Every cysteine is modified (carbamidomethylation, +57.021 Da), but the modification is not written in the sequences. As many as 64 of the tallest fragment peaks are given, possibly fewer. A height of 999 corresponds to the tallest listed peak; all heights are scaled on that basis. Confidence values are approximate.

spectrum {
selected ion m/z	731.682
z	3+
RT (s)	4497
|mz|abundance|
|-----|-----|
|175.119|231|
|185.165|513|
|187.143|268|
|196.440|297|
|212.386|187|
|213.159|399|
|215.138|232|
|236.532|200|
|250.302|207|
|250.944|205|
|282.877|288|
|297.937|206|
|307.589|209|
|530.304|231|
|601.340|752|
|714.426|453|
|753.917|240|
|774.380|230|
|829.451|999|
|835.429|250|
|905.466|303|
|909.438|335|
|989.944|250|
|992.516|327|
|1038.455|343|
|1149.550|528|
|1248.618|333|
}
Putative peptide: LTTDAGHNNNYYDLAQNLR
Estimated confidence: 0.90
Elemental formula: C93H141N29O33
Cleavages seen: 8 of 18
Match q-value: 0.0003
Protein's organism: Sparus aurata
Precursor neutral mass: 2192.024 Da
Residues the ladder does not order: L1-T2, T3-N10, Q16-L18
Fragment assignments: y1 (175.119), a2 (187.143), b2 (215.138), y4 (530.304), y5 (601.340), y6 (714.426), y7 (829.451), y17 2+ (989.944), y8 (992.516), b10 (1038.455)

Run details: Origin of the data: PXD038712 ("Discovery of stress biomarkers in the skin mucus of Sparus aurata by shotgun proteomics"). organism=Sparus aurata. Recorded for this sample: material: skin mucus; treatment: hypoxia. Proteins were proteolysed with trypsin. The mass spectrometer was Q Exactive.